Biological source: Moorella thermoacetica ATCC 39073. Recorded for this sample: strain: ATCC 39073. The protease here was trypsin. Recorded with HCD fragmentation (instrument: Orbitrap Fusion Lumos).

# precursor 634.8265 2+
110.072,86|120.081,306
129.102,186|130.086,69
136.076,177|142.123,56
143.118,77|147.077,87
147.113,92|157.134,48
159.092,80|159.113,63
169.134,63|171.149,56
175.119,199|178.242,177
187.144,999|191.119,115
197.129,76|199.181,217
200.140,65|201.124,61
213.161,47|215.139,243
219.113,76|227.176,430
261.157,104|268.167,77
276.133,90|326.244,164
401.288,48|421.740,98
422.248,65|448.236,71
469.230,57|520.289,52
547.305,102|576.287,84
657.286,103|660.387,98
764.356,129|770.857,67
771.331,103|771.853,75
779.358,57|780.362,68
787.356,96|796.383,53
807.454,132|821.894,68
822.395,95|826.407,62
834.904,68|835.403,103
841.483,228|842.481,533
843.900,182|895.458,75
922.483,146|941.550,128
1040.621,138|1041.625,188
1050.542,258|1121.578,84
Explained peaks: 175.119 y1, 448.236 y4, 547.305 y5, 660.387 y6, 807.454 y7, 922.483 y8, 1050.542 y10, 1121.578 y11, 219.113 b2, 276.133 b3, 191.119 a2, 120.081 immonium F
Match: FAGADFLVAMAR, near certain
Bond coverage: 9 of 11
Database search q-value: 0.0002
Observed mass: 1267.638 Da